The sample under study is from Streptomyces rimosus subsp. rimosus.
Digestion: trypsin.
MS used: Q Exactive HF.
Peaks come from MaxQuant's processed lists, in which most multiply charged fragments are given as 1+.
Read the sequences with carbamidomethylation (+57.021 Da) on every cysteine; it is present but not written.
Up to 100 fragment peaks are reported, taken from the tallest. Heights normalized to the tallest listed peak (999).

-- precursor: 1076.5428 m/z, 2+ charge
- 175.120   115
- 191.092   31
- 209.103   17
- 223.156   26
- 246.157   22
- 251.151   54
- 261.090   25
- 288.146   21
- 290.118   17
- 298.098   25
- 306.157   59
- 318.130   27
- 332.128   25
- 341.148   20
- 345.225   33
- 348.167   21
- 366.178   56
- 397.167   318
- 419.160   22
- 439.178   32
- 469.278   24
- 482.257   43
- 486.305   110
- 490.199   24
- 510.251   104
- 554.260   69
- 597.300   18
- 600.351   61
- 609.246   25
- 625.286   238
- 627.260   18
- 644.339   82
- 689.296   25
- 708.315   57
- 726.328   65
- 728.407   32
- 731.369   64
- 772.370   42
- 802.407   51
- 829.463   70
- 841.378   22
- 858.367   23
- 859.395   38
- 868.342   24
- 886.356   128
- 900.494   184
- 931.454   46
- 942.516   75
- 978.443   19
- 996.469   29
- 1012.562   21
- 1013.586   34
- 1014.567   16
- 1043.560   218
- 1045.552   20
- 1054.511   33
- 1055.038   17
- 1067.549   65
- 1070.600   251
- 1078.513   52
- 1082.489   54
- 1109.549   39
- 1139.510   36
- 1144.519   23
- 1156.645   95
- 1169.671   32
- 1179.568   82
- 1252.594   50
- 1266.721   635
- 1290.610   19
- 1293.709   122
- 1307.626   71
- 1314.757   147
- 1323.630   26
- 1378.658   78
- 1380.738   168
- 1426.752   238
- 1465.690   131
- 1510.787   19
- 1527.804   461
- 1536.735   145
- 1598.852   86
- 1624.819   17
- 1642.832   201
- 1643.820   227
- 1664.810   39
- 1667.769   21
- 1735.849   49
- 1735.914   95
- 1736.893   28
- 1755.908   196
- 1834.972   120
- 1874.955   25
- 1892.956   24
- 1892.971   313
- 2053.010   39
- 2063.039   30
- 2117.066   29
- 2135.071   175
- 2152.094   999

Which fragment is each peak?
ion	m/z
y12	1266.721
y14	1527.804
b3	397.167
y17	1892.971
y10	1070.600
y13	1426.752
b5	625.286
y15	1642.832
y16	1755.908
y8	900.494
b7	886.356
y1	175.120
y4	486.305
b4	510.251
y7	829.463
precursor-18^2	1067.549
b6	726.328
y5	600.351
b6-18	708.315
HLD internal	366.178
b9	1082.489
HL internal	251.151
b11	1252.594
a4	482.257
y18	2053.010
b10	1139.510
y9	1013.586
y11	1169.671
y6	728.407
b12	1323.630
HL-28 internal	223.156
CH internal	298.098
y17-18	1874.955
y4-17	469.278
LDTC internal	490.199
b7-18	868.342
a7	858.367
y14-17	1510.787
y15-18	1624.819

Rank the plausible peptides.
- VCHLDTCPVGIATQNPTLR: fairly confident, 90%

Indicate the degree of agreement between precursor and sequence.
We calculate m/z 1076.5355, so the error is +6.8 ppm.